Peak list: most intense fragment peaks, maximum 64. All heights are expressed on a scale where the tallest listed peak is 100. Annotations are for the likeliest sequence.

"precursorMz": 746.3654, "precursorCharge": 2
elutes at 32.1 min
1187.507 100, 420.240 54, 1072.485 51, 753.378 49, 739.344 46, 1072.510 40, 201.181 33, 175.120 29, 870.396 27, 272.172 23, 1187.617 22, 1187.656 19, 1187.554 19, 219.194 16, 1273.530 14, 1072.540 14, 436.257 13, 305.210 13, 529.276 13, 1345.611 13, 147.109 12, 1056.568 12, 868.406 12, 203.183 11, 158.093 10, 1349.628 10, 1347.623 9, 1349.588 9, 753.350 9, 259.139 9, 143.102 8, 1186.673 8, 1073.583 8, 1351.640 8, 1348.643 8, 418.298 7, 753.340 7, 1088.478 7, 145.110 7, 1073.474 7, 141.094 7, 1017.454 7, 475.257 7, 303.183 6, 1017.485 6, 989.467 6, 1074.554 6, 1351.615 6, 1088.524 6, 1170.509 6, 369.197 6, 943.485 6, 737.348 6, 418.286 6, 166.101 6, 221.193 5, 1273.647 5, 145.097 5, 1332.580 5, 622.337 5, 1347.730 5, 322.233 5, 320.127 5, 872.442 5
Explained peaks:
  158.093 y1-NH3
  175.120 y1
  259.139 y2-NH3
  320.127 internal-GFD
  420.240 b1
  475.257 y4
  622.337 y5
  737.348 parent-H2O(2+)
  739.344 b4
  753.378 y6
  868.406 y7
  870.396 b5
  989.467 a6
  1017.454 b6
  1072.485 y9
  1088.524 b7
Shortlist:
1. (itraq8)-DGFDMFAQTR (almost certain)
Elemental formula: C58[13C]7H98N17[15N]O20S | Calculated monoisotopic mass: 1490.7131 Da | Intensity explained: 35% | Source protein: Target of myb1 like 2 membrane trafficking protein (TOM1L2, A0ABI8AER0) | Residues: 382-391 | Observed mass: 1490.716 Da | Stretches of unproven order: G2-F3, Q8-T9

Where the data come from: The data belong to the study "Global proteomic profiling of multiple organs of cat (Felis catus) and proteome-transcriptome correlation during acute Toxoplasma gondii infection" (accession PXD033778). The sample was sourced from Felis catus. The digestion used trypsin. MS/MS acquired on TripleTOF 5600.